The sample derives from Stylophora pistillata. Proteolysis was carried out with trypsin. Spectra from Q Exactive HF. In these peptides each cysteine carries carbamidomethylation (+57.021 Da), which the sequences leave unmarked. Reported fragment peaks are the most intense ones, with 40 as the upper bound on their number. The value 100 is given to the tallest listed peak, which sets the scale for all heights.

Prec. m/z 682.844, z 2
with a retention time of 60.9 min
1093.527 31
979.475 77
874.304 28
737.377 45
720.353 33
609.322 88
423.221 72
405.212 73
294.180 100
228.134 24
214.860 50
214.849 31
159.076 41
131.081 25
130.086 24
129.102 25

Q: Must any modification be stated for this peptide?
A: The answer is no.

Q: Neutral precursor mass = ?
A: 1363.673 Da, found by subtracting 1.00728 from the m/z and multiplying the difference by 2.

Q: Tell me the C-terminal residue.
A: Lysine, i.e. K.

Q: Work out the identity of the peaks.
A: 129.102 -> y1-H2O, 130.086 -> y1-NH3, 131.081 -> a2, 159.076 -> b2, 228.134 -> LN internal, 294.180 -> y2, 405.212 -> y3-H2O, 423.221 -> y3, 609.322 -> y5, 720.353 -> y6-NH3, 737.377 -> y6, 979.475 -> y8, 1093.527 -> y9

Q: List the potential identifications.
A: SALNNQQSVEFK
Match confidence: high, 99%

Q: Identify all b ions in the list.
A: b2.

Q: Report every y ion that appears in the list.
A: y2, y3, y5, y6, y8 and y9.

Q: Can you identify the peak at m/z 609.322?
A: That's y5 at m/z 609.322, in other words the last 5 residues (SVEFK), charge 1+.